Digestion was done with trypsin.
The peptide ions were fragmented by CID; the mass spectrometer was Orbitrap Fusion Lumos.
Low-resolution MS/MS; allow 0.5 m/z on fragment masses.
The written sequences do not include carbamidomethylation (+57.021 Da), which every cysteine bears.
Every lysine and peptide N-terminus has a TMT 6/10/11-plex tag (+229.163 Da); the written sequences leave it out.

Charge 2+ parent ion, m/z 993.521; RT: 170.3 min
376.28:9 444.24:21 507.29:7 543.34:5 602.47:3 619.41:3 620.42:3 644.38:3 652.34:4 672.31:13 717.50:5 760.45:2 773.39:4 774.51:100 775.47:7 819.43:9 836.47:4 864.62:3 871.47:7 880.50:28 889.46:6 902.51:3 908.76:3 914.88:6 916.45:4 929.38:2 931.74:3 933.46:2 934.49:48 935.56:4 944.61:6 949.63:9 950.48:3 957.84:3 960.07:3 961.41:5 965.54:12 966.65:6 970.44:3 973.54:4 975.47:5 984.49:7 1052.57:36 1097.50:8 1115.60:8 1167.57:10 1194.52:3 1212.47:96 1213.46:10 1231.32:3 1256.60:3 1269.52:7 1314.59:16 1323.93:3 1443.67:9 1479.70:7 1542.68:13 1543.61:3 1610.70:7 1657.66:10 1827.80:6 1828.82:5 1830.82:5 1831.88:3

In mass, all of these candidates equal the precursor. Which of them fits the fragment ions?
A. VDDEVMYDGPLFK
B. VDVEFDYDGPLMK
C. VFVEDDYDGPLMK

B, VDVEFDYDGPLMK.

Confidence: confident
Assignments: 376.28 (y1) | 444.24 (b2) | 507.29 (y2) | 543.34 (b3) | 620.42 (y3) | 644.38 (a4) | 672.31 (b4) | 717.50 (y4) | 774.51 (y5) | 775.47 (y5 isotope) | 819.43 (b5) | 871.47 (y6-H2O) | 889.46 (y6) | 916.45 (b6-H2O) | 934.49 (b6) | 935.56 (b6 isotope) | 984.49 (p-H2O²⁺) | 1052.57 (y7) | 1097.50 (b7) | 1167.57 (y8) | 1194.52 (b8-H2O) | 1212.47 (b8) | 1213.46 (b8 isotope) | 1269.52 (b9) | 1314.59 (y9) | 1443.67 (y10) | 1479.70 (b11) | 1542.68 (y11) | 1543.61 (y11 isotope) | 1610.70 (b12) | 1657.66 (y12)